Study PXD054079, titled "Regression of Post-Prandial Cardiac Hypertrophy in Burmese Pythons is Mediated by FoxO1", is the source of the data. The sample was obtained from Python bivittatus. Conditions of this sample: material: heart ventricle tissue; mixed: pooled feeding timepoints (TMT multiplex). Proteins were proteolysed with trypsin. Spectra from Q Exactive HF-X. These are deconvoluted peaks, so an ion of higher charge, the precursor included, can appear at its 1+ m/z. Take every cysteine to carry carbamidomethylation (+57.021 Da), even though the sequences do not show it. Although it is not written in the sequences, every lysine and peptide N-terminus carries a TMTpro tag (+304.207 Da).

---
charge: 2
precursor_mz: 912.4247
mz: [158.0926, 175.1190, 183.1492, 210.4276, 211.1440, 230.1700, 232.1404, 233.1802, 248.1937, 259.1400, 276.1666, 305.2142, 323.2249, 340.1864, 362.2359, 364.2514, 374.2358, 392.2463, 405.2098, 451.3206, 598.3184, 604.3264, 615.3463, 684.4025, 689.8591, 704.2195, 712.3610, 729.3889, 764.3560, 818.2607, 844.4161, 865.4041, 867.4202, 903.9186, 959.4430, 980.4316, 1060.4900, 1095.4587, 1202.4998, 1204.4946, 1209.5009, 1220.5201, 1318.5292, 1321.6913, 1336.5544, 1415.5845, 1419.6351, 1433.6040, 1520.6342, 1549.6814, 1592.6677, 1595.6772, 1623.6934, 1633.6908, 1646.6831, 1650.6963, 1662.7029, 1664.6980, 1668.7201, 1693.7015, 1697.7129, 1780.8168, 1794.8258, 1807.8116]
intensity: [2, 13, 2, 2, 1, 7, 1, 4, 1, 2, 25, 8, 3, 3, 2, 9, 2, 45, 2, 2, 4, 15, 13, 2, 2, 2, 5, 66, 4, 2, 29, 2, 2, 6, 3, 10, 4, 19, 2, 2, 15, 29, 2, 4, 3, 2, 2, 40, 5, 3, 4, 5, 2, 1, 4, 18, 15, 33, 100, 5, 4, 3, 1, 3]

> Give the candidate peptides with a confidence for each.
SPDCTN[+0.9840]DNPLETR
Probability: 99%

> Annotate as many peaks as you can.
175.1190 y1 +R, 276.1666 y2 +T, 405.2098 y3 +E, 615.3463 y5 +PL, 729.3889 y6 +N, 844.4161 y7 +D, 959.4430 y8 +N[+0.9840], 1060.4900 y9 +T, 1220.5201 y10 +C, 392.2463 b1 +S, 604.3264 b3 +PD, 764.3560 b4 +C, 865.4041 b5 +T, 980.4316 b6 +N[+0.9840], 1095.4587 b7 +D, 1209.5009 b8 +N, 1419.6351 b10 +PL, 158.0926 y1-NH3, 259.1400 y2-NH3, 598.3184 y5-NH3, 712.3610 y6-NH3, 1202.4998 y10-H2O, 1318.5292 y11-NH3, 1415.5845 y12-NH3, 364.2514 a1, 903.9186 prec-NH3^2+, 183.1492 int. PL-CO, 211.1440 int. PL, 340.1864 int. PLE, 704.2195 int. PDCTN[+0.9840]D, 305.2142 cleaved tag

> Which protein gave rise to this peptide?
Sodium/potassium-transporting ATPase subunit alpha (LOC103054113, A0A9F2R4B3), residues 197 to 209.

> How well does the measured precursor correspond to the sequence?
m/z calculated: 912.4237. Resulting error: +1.1 ppm.

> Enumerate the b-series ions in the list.
b1, b3, b4, b5, b6, b7, b8 and b10.

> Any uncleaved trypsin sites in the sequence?
No site was missed.